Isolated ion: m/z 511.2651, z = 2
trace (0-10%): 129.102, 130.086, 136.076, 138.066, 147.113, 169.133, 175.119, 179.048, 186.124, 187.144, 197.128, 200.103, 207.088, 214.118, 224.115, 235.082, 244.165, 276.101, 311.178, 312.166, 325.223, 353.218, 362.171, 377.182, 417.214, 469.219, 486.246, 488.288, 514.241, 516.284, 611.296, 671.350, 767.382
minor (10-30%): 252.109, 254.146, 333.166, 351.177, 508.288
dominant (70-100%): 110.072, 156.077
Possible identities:
#1 HNVYPVGVH (0.99)
Modified residues: none; Monoisotopic mass: 1020.5141 Da; Bonds covered: 7 of 8; Species: Spodoptera frugiperda; Termini: one end was not made by the enzyme; Stretches of unproven order: H1-N2
Fragment ions: 110.072 (H immonium); 136.076 (Y immonium); 138.066 (y(1)-H2O); 156.077 (y(1)); 169.133 (int PV-CO); 186.124 (int NV-CO); 197.128 (int PV); 214.118 (int NV); 224.115 (a(2)); 235.082 (b(2)-NH3); 252.109 (b(2)); 312.166 (y(3)); 333.166 (b(3)-H2O); 351.177 (b(3)); 353.218 (int PVGV); 377.182 (int NVY); 417.214 (int YPVG); 486.246 (a(4)); 508.288 (y(5)); 514.241 (b(4)); 611.296 (b(5)); 671.350 (y(6)); 767.382 (b(7))

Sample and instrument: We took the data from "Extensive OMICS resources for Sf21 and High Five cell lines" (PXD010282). Species in the dataset: Spodoptera frugiperda and Trichoplusia ni. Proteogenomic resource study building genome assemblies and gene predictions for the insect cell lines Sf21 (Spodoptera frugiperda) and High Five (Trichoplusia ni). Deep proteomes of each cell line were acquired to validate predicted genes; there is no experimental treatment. Sample conditions: strain: Sf21; material: cells; extract: tryptic peptides, high pH reversed-phase prefractionated; method: MaxQuant Andromeda peak list, HCD FTMS. For digestion, trypsin was used. Fragments with a clear isotope pattern were recalculated as singly charged ions.